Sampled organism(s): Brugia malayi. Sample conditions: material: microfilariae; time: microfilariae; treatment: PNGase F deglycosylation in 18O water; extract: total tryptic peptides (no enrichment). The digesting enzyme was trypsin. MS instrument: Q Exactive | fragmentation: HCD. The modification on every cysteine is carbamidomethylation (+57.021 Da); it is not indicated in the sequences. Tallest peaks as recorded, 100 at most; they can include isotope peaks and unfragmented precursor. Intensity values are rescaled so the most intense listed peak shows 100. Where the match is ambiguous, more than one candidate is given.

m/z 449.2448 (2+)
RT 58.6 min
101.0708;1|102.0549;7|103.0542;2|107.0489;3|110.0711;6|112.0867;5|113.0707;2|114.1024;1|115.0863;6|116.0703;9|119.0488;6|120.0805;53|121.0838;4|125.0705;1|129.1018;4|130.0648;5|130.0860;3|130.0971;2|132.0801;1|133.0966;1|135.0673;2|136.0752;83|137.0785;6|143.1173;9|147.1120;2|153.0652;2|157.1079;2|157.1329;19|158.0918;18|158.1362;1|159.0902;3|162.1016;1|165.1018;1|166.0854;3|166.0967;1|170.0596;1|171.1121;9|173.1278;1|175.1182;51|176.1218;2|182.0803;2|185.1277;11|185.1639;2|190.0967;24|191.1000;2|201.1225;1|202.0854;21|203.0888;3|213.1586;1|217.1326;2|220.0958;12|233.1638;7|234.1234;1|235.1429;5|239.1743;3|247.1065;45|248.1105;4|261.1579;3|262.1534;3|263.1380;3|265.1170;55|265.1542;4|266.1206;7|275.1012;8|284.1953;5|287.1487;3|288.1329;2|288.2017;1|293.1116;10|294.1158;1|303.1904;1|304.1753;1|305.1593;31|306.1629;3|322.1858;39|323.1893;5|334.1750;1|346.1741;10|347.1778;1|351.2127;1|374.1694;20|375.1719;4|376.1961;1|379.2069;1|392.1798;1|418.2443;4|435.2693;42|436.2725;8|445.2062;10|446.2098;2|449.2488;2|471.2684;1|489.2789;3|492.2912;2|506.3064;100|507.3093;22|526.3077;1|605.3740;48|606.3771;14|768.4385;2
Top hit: EYVAIFR
Est. probability: 0.99
Mods: none; Chemical formula: C43H64N10O11; Calculated mass: 896.4756 Da; Share of listed intensity explained: 77%; Source protein: Putative H/ACA ribonucleoprotein complex subunit 4 (Bm8359, A0A1P6CDC2); Protein positions: 140-146; Species: Brugia malayi; Stretches of unproven order: none
Fragment annotation: a1+ (102.0549), R-NH3 immonium (112.0867), F immonium (120.0805), F immonium M+1 (121.0838), Y immonium (136.0752), Y immonium M+1 (137.0785), internal VA-CO (143.1173), y1-H2O+ (157.1079), internal AI-CO (157.1329), y1-NH3+ (158.0918), internal AI-CO M+1 (158.1362), internal VA (171.1121), y1+ (175.1182), y1+ M+1 (176.1218), internal AI (185.1277), internal IF-CO (233.1638), internal YV-CO (235.1429), internal IF (261.1579), internal YV (263.1380), a2+ (265.1170), a2+ M+1 (266.1206), b2-H2O+ (275.1012), internal VAI (284.1953), b2+ (293.1116), b2+ M+1 (294.1158), y5++ (303.1904), y2-H2O+ (304.1753), y2-NH3+ (305.1593), y2-NH3+ M+1 (306.1629), y2+ (322.1858), y2+ M+1 (323.1893), internal YVA (334.1750), b3-H2O+ (374.1694), b3-H2O+ M+1 (375.1719), b3+ (392.1798), y3-NH3+ (418.2443), y3+ (435.2693), y3+ M+1 (436.2725), b4-H2O+ (445.2062), b4-H2O+ M+1 (446.2098), y4-NH3+ (489.2789), y4+ (506.3064), y4+ M+1 (507.3093), y5+ (605.3740), y5+ M+1 (606.3771), y6+ (768.4385)